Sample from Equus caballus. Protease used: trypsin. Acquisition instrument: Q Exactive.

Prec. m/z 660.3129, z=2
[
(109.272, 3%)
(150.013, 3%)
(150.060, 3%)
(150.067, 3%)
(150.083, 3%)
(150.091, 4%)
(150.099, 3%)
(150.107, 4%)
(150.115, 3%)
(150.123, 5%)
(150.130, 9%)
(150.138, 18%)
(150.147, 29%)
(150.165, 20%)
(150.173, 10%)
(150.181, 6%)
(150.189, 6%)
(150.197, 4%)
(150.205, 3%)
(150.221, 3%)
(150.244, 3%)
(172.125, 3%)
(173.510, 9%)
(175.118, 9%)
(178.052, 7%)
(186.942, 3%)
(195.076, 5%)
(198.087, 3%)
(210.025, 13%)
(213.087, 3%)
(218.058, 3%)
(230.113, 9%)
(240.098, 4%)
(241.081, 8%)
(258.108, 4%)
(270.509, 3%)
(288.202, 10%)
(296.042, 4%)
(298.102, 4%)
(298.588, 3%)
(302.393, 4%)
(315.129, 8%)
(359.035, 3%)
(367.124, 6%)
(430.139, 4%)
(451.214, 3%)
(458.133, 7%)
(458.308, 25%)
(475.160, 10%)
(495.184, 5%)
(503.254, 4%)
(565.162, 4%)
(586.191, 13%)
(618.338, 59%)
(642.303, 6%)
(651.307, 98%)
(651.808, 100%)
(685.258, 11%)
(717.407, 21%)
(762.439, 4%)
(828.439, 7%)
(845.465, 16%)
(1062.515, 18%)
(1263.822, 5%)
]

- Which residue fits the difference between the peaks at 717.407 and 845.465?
  The gap comes to 128.058. The residue that fits is glutamine (Q), residue mass 128.059.

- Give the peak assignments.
  175.118: y1; 288.202: y2; 458.308: y4; 618.338: y5; 717.407: y6; 845.465: y7; 503.254: y8++; 1062.515: y9; 258.108: b2; 315.129: b3; 475.160: b4; 828.439: y7-NH3; 240.098: b2-H2O; 241.081: b2-NH3; 298.102: b3-NH3; 458.133: b4-NH3; 586.191: b5-NH3; 685.258: b6-NH3; 230.113: a2; 651.307: precursor-H2O++; 218.058: int. GC(cam); 651.808: precursor-H2O++ isotope

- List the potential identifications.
  QEGC(cam)QVC(cam)GLLR
Estimated confidence: almost certain, 99%